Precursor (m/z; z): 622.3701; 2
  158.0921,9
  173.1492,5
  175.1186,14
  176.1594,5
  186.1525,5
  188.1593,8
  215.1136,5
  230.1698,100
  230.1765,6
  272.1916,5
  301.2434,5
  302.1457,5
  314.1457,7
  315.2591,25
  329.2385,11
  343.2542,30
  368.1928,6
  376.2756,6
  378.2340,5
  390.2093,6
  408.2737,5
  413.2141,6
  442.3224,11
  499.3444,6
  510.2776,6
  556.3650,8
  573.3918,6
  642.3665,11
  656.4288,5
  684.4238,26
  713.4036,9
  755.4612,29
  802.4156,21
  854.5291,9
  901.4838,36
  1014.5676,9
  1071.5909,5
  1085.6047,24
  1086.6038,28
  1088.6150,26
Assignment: (tmt)-IVGGQAVASGR
Match confidence: 99%
Next best: none in contention
Modified residues: a TMT 6/10/11-plex tag on the N-terminus
Calculated monoisotopic mass: 1242.7247 Da
Precursor mass error: +0.7 ppm
Explained intensity: 63%
Cleavages seen: 8 of 10
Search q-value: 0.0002
Observed mass: 1242.726 Da
Residues whose order the peaks leave open: A8-G10
Interpreted peaks:
  158.0921,9 [y1-NH3+]
  173.1492,5 [?]
  175.1186,14 [y1+]
  176.1594,5 [?]
  186.1525,5 [?]
  188.1593,8 [?]
  215.1136,5 [y2-NH3+]
  230.1698,100 [cleaved tag]
  230.1765,6 [?]
  272.1916,5 [?]
  301.2434,5 [?]
  302.1457,5 [y3-NH3+]
  314.1457,7 [int GGQA]
  315.2591,25 [a1+]
  329.2385,11 [?]
  343.2542,30 [b1+]
  368.1928,6 [?]
  376.2756,6 [?]
  378.2340,5 [?]
  390.2093,6 [y4+]
  408.2737,5 [?]
  413.2141,6 [?]
  442.3224,11 [b2+]
  499.3444,6 [b3+]
  510.2776,6 [?]
  556.3650,8 [b4+]
  573.3918,6 [?]
  642.3665,11 [?]
  656.4288,5 [a5+]
  684.4238,26 [b5+]
  713.4036,9 [?]
  755.4612,29 [b6+]
  802.4156,21 [y9+]
  854.5291,9 [b7+]
  901.4838,36 [y10+]
  1014.5676,9 [?]
  1071.5909,5 [?]
  1085.6047,24 [?]
  1086.6038,28 [?]
  1088.6150,26 [?]

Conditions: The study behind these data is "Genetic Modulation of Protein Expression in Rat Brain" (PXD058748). The sample was taken from Rattus norvegicus. Experimental condition: material: whole brain. The proteins were cleaved with trypsin. Spectra were acquired by HCD fragmentation; the instrument was Orbitrap Fusion.